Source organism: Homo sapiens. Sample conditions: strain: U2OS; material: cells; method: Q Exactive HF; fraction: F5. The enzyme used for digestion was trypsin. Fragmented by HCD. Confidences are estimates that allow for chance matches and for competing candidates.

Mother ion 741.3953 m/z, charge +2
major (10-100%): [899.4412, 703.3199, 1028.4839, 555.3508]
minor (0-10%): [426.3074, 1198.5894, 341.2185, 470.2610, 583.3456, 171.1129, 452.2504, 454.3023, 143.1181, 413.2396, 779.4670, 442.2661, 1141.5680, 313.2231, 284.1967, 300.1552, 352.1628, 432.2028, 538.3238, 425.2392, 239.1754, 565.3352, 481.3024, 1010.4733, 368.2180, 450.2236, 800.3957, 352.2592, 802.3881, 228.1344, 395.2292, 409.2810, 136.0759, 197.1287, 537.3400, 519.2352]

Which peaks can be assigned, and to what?
  143.1181 a2
  171.1129 b2
  197.1287 int PV
  284.1967 b3
  300.1552 int GLE
  313.2231 a4
  341.2185 b4
  413.2396 int LGLE
  426.3074 a5
  432.2028 y3
  450.2236 y8 2+
  454.3023 b5
  519.2352 y4
  555.3508 a6
  565.3352 b6-H2O
  583.3456 b6
  703.3199 y6
  779.4670 b8
  802.3881 y7
  899.4412 y8
  1010.4733 y9-H2O
  1028.4839 y9
  1141.5680 y10
  1198.5894 y11

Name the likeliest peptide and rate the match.
GLLGLEPVPSSPC[+57.0215]R 99%

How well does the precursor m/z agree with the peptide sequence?
Taking 741.3927 as the calculated m/z, the error equals +3.5 ppm.

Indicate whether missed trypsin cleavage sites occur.
It has none.